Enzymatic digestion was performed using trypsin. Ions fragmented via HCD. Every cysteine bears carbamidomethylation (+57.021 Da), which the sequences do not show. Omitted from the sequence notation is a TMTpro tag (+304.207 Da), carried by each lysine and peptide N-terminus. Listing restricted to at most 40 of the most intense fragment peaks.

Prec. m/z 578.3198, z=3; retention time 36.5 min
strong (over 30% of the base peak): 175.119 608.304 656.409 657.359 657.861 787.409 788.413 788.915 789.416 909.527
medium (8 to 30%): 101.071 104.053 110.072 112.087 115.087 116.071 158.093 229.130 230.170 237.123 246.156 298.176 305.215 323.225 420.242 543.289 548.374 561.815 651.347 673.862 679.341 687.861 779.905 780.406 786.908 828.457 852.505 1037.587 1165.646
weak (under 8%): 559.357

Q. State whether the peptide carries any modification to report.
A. No, none.

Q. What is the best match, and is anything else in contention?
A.
  DMGAQGGRPSLIAR	confident, 99%

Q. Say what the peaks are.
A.
- 101.071: Imm-Q
- 104.053: Imm-M
- 112.087: Imm-R-NH3
- 158.093: y1-NH3
- 175.119: y1
- 229.130: y2-NH3
- 246.156: y2
- 298.176: int. PSL
- 305.215: tag ion
- 420.242: b1
- 559.357: y5
- 608.304: b3
- 651.347: a4
- 656.409: y6
- 657.359: y13²⁺
- 657.861: y13²⁺+i
- 679.341: b4
- 687.861: b11²⁺
- 852.505: y8-NH3
- 909.527: y9-NH3
- 1037.587: y10-NH3
- 1165.646: y12-NH3

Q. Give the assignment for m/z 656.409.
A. At m/z 656.409: y6, corresponding to the last 6 residues (PSLIAR), charge 1+.

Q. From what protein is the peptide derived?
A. Chromobox protein homolog 8 (CBX8, Q9HC52, Homo sapiens), residues 323 to 336.

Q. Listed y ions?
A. y1, y2, y5, y6 and y13.